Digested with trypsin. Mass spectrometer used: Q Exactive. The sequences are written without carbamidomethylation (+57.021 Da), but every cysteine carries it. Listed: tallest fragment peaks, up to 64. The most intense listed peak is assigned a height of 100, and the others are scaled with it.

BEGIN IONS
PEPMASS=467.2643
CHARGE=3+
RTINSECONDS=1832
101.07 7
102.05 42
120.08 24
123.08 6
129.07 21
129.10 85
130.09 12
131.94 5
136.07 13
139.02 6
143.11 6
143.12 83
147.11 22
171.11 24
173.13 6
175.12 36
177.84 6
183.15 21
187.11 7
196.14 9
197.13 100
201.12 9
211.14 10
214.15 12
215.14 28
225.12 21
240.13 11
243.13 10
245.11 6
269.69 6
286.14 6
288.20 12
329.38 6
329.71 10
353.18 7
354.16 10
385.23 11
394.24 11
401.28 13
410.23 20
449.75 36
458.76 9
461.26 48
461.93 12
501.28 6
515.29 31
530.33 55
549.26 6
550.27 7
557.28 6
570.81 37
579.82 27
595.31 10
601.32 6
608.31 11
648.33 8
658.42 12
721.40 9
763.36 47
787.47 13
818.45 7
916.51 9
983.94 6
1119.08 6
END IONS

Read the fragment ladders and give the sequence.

The neutral mass of the precursor (m/z 467.2643, 3+) is 1398.771 Da.

The y-ion series, read from the C-terminus, with a start of 19.018 (water plus a proton):
y1 175.12: +156.10 = R
y2 288.20: +113.08 = L/I
y3 401.28: +113.08 = L/I
y4 530.33: +129.05 = E
y5 658.42: +128.09 = K
y6 787.47: +129.05 = E
y7 916.51: +129.04 = E
Gap between the last y ion and the whole peptide (MH+): 483.27 = an unassigned stretch

Sequence with mass gaps: <483.27>EEKELLR. Leu and Ile weigh the same, so both are written L.

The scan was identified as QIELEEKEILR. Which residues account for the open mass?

483.27: QIEL, 483.269 by calculation
The whole peptide comes to 1398.772 Da, against 1398.771 measured.

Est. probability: 0.99
Fragment ions:
m/z 530.33: y4
m/z 461.26: parent-H2O(3+)
m/z 102.05: Imm-E
m/z 570.81: y9-H2O(2+)
m/z 449.75: y7-H2O(2+)
m/z 175.12: y1
m/z 515.29: y8(2+)
m/z 579.82: y9(2+)
m/z 225.12: b2-NH3
m/z 787.47: y6
m/z 401.28: y3
m/z 658.42: y5
m/z 214.15: a2
m/z 288.20: y2
m/z 385.23: y6-H2O(2+)
m/z 394.24: y6(2+)
m/z 354.16: b3-NH3
m/z 329.71: y5(2+)
m/z 595.31: b5-H2O
m/z 916.51: y7
m/z 458.76: y7(2+)
m/z 101.07: a1
m/z 353.18: b3-H2O